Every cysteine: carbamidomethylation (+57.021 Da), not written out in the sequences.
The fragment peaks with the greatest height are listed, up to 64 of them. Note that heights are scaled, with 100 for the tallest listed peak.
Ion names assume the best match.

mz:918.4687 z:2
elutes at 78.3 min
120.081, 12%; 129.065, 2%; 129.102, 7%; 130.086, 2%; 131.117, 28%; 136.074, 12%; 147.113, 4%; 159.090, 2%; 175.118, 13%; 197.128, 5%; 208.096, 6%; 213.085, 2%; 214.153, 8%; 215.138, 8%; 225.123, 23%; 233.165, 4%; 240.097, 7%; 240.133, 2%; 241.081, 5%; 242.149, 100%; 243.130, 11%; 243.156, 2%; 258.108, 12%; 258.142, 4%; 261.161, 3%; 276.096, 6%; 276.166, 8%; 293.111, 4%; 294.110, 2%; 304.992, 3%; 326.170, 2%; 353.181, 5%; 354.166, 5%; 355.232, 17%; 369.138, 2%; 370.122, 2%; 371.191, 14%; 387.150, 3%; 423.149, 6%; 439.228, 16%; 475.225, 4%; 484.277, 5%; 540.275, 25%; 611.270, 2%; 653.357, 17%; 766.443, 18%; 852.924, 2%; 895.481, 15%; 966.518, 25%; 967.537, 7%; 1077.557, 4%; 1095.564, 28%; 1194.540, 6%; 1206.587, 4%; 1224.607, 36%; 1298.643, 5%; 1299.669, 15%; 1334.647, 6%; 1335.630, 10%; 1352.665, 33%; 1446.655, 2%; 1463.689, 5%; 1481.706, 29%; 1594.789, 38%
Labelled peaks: 136.074 (Y immonium), 175.118 (y1), 197.128 (internal LT-H2O), 214.153 (a2), 215.138 (internal LT), 225.123 (b2-NH3), 240.097 (internal EQ-H2O), 242.149 (b2), 258.108 (internal EQ), 276.166 (y2), 353.181 (internal QLE-H2O), 355.232 (b3), 369.138 (internal EQE-H2O), 371.191 (internal QLE), 387.150 (internal EQE), 439.228 (y3), 484.277 (b4), 540.275 (y4), 653.357 (y5), 766.443 (y6), 852.924 (y14-H2O++), 895.481 (y7), 966.518 (y8), 1077.557 (y9-H2O), 1095.564 (y9), 1206.587 (y10-H2O), 1224.607 (y10), 1334.647 (y11-H2O), 1335.630 (y11-NH3), 1352.665 (y11), 1463.689 (y12-H2O), 1481.706 (y12), 1594.789 (y13)
Assignment: LQLEQEEAELLTYTR, firm
PTMs: none | Theoretical neutral mass: 1834.9313 Da | Bond coverage: 13 of 14 | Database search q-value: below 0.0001 | Species: Mus musculus | Residues whose order the peaks leave open: L1-Q2

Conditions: The sample comes from Mus musculus. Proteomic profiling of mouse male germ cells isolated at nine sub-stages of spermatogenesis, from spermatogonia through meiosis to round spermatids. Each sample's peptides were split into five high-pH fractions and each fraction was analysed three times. The proteins underwent trypsin digestion. Tandem mass spectra were obtained on Q Exactive HF by means of HCD fragmentation.